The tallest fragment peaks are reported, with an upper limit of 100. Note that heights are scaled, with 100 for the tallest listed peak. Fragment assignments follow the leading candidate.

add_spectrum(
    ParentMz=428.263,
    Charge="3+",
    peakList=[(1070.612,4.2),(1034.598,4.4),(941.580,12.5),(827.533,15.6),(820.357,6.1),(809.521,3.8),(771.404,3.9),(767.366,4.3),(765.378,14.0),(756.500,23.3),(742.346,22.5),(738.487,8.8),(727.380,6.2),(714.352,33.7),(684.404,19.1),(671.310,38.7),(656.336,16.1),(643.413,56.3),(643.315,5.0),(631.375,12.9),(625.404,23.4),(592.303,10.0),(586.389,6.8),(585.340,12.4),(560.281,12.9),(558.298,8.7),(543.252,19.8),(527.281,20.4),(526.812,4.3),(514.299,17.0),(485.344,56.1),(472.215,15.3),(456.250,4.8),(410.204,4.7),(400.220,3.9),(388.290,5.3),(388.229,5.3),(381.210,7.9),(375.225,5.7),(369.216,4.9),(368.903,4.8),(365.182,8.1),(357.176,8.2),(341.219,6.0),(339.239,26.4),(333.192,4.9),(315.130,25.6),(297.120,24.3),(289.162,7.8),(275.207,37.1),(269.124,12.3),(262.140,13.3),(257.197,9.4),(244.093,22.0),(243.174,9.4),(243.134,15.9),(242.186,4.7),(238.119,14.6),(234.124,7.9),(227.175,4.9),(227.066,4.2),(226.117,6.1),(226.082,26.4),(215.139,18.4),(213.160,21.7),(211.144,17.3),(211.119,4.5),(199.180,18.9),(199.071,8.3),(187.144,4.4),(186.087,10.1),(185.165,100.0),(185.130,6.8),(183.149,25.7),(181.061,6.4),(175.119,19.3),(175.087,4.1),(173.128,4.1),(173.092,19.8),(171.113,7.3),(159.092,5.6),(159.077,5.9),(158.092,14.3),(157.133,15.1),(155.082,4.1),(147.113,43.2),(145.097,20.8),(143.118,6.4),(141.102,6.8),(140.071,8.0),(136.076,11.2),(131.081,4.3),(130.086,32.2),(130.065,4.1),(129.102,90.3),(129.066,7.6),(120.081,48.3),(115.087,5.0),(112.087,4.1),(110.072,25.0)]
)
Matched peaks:
y1 +K	147.11
y2 +K	275.21
y3 +I	388.29
y4 +P	485.34
y4++	243.17
y5 +T	586.39
y6 +G	643.41
y7 +L	756.50
y8 +A	827.53
y9 +N	941.58
y10 +E	1070.61
b2 +VI	213.16
b4 +EN	456.25
b5 +A	527.28
y1-H2O	129.10
y1-NH3	130.09
y2-H2O	257.20
y6-H2O	625.40
y7-H2O	738.49
y8-H2O	809.52
y10-H2O++	526.81
a2	185.17
internal-ENA-H2O	297.12
internal-ENA	315.13
internal-PIK	339.24
internal-IEN	357.18
internal-LGTP	369.22
Likeliest peptide: VIENALGTPIKK (confidence 99%)
Explained intensity: 44% | Residues the ladder does not order: V1-I2

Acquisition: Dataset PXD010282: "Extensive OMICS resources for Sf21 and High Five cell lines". The study's record names Spodoptera frugiperda and Trichoplusia ni. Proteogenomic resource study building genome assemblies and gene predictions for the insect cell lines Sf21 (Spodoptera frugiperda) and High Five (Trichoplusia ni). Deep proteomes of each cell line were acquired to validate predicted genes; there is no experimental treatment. Sample conditions: strain: Sf21; material: cells; extract: tryptic peptides, high pH reversed-phase prefractionated; method: MaxQuant Andromeda peak list, HCD FTMS. Digestion protease: trypsin. Note that fragments of known charge are reported as if singly charged.